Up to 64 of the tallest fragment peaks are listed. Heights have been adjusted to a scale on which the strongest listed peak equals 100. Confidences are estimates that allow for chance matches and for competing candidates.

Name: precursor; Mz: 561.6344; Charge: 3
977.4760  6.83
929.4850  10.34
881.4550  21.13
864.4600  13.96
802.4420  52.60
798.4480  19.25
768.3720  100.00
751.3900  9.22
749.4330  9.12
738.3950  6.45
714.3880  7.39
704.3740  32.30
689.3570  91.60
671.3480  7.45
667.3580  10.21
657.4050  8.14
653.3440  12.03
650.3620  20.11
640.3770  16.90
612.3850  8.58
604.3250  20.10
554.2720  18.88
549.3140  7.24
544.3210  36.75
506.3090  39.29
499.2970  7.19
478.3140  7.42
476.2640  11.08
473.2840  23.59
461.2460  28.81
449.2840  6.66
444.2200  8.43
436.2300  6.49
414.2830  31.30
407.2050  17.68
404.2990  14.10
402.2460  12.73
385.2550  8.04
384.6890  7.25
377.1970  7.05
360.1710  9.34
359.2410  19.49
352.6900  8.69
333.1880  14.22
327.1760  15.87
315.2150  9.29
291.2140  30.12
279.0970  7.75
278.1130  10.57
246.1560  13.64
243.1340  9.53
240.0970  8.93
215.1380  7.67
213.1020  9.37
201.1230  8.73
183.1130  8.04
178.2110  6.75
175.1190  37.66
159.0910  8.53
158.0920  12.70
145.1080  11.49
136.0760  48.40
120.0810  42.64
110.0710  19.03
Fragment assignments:
m/z 175.1190: y1 +R
m/z 333.1880: y3 +SA
m/z 461.2460: y4 +Q
m/z 689.3570: y6 +EV
m/z 802.4420: y7 +I
m/z 246.1560: b1 +[+144.1021]-T
m/z 359.2410: b2 +I
m/z 506.3090: b3 +F
m/z 653.3440: b4 +M[+15.9949]
m/z 768.3720: b5 +D
m/z 881.4550: b6 +L
m/z 158.0920: y1-NH3
m/z 444.2200: y4-NH3
m/z 671.3480: y6-H2O
m/z 704.3740: b5-CH4SO
m/z 478.3140: a3
m/z 215.1380: internal IE-CO
m/z 243.1340: internal IE
m/z 120.0810: F immonium
m/z 145.1080: tag ion
Top hit: [+144.1021]-TIFM[+15.9949]DLIEVQSAR
Confidence: secure, 99%
Monoisotopic mass: 1681.8831 Da
Error: -1.0 ppm
Intensity explained: 49%
Bond coverage: 10 of 12
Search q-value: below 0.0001
Source protein: Peroxisomal acyl-coenzyme A oxidase 3 (Acox3, Q9EPL9)
Protein positions: 372-384
Taxon: Mus musculus

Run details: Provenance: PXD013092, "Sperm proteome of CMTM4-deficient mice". Sample organism: Mus musculus. Sample details: material: sperm; itraq mix: Cmtm4 knockout and wild type. Proteins were cut into peptides with trypsin. Recorded on Q Exactive.